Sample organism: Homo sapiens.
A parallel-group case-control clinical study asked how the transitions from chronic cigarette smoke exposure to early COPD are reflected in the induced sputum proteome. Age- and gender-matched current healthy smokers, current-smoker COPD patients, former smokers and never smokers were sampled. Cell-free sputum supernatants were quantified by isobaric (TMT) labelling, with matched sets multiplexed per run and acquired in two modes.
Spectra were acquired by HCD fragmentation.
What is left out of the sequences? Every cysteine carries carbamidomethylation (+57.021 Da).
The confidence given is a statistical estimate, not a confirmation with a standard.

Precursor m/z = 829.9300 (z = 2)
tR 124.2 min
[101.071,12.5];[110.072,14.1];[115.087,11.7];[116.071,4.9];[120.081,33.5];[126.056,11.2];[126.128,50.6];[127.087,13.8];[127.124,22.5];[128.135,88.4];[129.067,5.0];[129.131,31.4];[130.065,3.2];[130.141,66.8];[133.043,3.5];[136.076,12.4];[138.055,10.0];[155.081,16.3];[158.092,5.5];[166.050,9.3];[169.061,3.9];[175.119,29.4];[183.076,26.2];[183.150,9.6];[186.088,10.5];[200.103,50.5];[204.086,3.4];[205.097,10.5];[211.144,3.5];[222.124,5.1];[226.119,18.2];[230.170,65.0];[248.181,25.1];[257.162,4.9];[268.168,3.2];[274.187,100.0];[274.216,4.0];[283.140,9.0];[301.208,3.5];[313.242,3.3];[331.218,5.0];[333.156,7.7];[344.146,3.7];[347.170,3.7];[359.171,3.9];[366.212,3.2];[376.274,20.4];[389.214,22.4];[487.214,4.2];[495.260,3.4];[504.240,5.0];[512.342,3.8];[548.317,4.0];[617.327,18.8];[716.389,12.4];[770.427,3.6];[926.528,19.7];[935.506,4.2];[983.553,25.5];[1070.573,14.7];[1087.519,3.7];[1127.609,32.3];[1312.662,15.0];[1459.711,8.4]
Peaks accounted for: 175.12 is y1, 274.19 is y2, 389.21 is y3, 504.24 is y4, 617.33 is y5, 716.39 is y6, 926.53 is y8, 983.55 is y9, 1070.57 is y10, 1127.61 is y11, 1312.66 is y13, 158.09 is y1-NH3, 257.16 is y2-NH3, 487.21 is y4-NH3, 333.16 is int FGQ, 344.15 is int LDD, 101.07 is Q immonium, 120.08 is F immonium
Top hit: (+43.01)-RFGQGSGPIVLDDVR (prob. 0.99)
Mods: carbamylation on the N-terminus; Chemical formula: C71H115N23O23; Explained intensity: 35%; Backbone bonds with an ion: 11 of 14; Observed mass: 1657.845 Da; Order not fixed by the main ion series: R1-F2, G3-Q4, P8-I9